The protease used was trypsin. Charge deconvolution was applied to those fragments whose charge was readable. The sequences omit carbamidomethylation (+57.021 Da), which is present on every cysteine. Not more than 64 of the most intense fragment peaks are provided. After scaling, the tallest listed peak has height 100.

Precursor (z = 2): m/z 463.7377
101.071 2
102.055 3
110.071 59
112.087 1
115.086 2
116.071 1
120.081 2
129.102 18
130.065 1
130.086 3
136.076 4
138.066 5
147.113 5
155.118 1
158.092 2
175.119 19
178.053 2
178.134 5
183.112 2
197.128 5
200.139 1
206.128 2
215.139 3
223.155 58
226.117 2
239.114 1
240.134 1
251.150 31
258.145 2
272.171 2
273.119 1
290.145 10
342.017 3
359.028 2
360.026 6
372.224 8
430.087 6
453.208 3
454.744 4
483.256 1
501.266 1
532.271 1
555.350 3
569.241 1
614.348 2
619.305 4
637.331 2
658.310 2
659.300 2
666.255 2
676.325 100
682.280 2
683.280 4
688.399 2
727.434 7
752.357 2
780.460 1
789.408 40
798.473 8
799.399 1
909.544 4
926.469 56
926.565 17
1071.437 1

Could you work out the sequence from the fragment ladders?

Precursor m/z 463.7377, charge 2+, neutral mass 925.461 Da.

The y-ion series, read from the C-terminus, with a start of 19.018 (water plus a proton):
y1 175.119: +156.101 = R
y2 290.145: +115.026 = D
y4 532.271: +242.126 = a gap that could be E + L/I, or K + N
y5 619.305: +87.034 = S
y6 676.325: +57.020 = G
y7 789.408: +113.083 = L/I
Gap between the last y ion and the whole peptide (MH+): 137.06 = H

b series | from N-terminus | start H+ (1.007):
b2 251.150: +250.143 = a gap that could be H + L/I
b ion 637.331: +386.181 = a stretch of undetermined residues
b ion 752.357: +115.026 = D
Delta (MH+ - H2O - last b): 156.10 = R

These singly charged ions give only part of the sequence: HLGS<242.126>DR. L is written for L/I.

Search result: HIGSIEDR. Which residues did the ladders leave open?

IE accounts for the 242.126 gap (calc. 242.127).
Peptide mass: 925.462 Da (calculated).

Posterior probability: 99%
Peak identities:
y1: 175.119
y2: 290.145
y4: 532.271
y5: 619.305
y6: 676.325
y7: 789.408
b2: 251.150
b6: 637.331
b7: 752.357
y1-17: 158.092
y2-17: 273.119
y6-18: 658.310
y6-17: 659.300
a2: 223.155
parent: 926.469
internal-IGS-18: 240.134
internal-IGS: 258.145
immonium E: 102.055
immonium H: 110.071
immonium R-17: 112.087